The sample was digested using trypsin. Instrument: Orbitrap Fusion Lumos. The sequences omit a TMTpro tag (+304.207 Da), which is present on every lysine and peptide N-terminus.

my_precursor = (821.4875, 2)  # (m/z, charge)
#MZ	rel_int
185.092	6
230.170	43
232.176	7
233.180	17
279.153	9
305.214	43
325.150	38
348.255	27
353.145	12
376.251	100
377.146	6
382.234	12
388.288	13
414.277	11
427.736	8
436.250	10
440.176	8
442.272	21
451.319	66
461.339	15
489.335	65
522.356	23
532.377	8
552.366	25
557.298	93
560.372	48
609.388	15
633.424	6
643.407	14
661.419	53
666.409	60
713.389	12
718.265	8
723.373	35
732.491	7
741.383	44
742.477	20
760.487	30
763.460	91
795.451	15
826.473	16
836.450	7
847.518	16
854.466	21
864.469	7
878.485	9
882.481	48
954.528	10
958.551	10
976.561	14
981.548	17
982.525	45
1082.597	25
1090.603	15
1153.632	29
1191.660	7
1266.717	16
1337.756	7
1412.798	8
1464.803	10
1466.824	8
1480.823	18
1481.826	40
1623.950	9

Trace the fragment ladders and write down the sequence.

The precursor's neutral mass is 1640.960 Da, given m/z 821.4875 and charge 2+.

With water plus a proton (19.018) as the starting point, the y ladder from the C-terminus reads:
y1 451.319: +432.301 = K(+304.21)
y2 552.366: +101.047 = T
y3 666.409: +114.043 = N
y4 795.451: +129.042 = E
y5 882.481: +87.030 = S
y6 981.548: +99.067 = V
y7 1082.597: +101.049 = T
y8 1153.632: +71.035 = A
y9 1266.717: +113.085 = L/I
From the end of the y ladder to the whole peptide (MH+): 375.25 = A with the terminal +304.21

Series: b; read from: N-terminus; start: a proton (1.007):
b1 376.251: +375.244 = A with the terminal +304.21
b2 489.335: +113.084 = L/I
b3 560.372: +71.037 = A
b4 661.419: +101.047 = T
b5 760.487: +99.068 = V
b6 847.518: +87.031 = S
b7 976.561: +129.043 = E
b8 1090.603: +114.042 = N
b9 1191.660: +101.057 = T
Last b -> MH+ - H2O (whole peptide): 432.30 = K(+304.21)

AIATVSENTK is the matched peptide, and its calculated mass is 1640.959 Da. Telling L from I takes more than these masses.

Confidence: 99%
Assignments: {"451.319": "y1", "552.366": "y2", "666.409": "y3", "795.451": "y4", "882.481": "y5", "981.548": "y6", "1082.597": "y7", "1153.632": "y8", "1266.717": "y9", "376.251": "b1", "489.335": "b2", "560.372": "b3", "661.419": "b4", "760.487": "b5", "847.518": "b6", "976.561": "b7", "1090.603": "b8", "1191.660": "b9", "864.469": "y5-H2O", "643.407": "b4-H2O", "742.477": "b5-H2O", "958.551": "b7-H2O", "348.255": "a1", "461.339": "a2", "532.377": "a3", "633.424": "a4", "732.491": "a5", "305.214": "cleaved tag"}